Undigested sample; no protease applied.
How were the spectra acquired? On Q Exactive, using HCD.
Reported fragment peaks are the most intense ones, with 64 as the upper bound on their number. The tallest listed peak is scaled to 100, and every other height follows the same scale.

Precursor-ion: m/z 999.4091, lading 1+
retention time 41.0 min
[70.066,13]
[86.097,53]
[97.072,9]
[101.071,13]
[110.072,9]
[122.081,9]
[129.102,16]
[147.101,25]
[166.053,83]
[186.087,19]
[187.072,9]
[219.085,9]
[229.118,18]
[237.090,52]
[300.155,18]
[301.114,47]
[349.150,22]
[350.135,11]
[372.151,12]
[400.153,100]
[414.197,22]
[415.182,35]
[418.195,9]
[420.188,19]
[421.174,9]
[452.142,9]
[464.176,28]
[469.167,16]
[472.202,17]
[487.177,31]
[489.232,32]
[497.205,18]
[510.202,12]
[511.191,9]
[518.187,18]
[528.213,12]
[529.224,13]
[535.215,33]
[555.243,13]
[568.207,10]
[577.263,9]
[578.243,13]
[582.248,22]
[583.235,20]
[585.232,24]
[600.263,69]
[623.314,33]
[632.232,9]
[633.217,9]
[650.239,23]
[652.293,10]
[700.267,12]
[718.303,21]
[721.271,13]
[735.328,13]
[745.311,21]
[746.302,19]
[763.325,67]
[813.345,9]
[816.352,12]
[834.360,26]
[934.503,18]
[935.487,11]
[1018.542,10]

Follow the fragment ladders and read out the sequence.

The neutral mass is 998.402 Da for the 1+ precursor at m/z 999.4091.

y ladder, starting at 19.018 for water plus a proton, read from the C-terminus:
y1 166.053: +147.035 = M(+15.99)
y2 237.090: +71.037 = A
y3 400.153: +163.063 = Y
y4 528.213: +128.060 = Q
y5 585.232: +57.019 = G
y6 700.267: +115.035 = D
y7 813.345: +113.078 = L/I
The gap from the last y ion to the whole peptide (MH+) is 186.06, which corresponds to a gap (could be W, or A + D, or E + G, in either order)

Here is the b series, read from the N-terminus and starting from a proton (1.007):
b 187.072: +186.065 = a gap (could be W, or A + D, or E + G, in either order)
b 300.155: +113.083 = L/I
b 415.182: +115.027 = D
b 472.202: +57.020 = G
b 600.263: +128.061 = Q
b 763.325: +163.062 = Y
b 834.360: +71.035 = A
Subtract the last b ion from the whole peptide (MH+, less water): 147.04 = M(+15.99)

Result: <186.065>LDGQYAM(+15.99), incomplete where a mass is shown. Any L could be I.

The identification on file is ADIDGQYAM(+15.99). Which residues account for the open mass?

- AD: calculated 186.064, observed 186.065
Its calculated mass is 998.402 Da, and the precursor gives 998.402.

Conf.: 99%
Identified fragments:
* 166.053 = y(1)
* 237.090 = y(2)
* 400.153 = y(3)
* 528.213 = y(4)
* 585.232 = y(5)
* 700.267 = y(6)
* 813.345 = y(7)
* 187.072 = b(2)
* 300.155 = b(3)
* 415.182 = b(4)
* 472.202 = b(5)
* 600.263 = b(6)
* 763.325 = b(7)
* 834.360 = b(8)
* 510.202 = y(4)-H2O
* 568.207 = y(5)-NH3
* 582.248 = b(6)-H2O
* 583.235 = b(6)-NH3
* 745.311 = b(7)-H2O
* 746.302 = b(7)-NH3
* 816.352 = b(8)-H2O
* 735.328 = a(7)
* 186.087 = internal-GQ
* 229.118 = internal-DI
* 301.114 = internal-DGQ
* 349.150 = internal-GQY
* 414.197 = internal-IDGQ
* 420.188 = internal-GQYA
* 464.176 = internal-DGQY
* 86.097 = Imm-L/I
* 101.071 = Imm-Q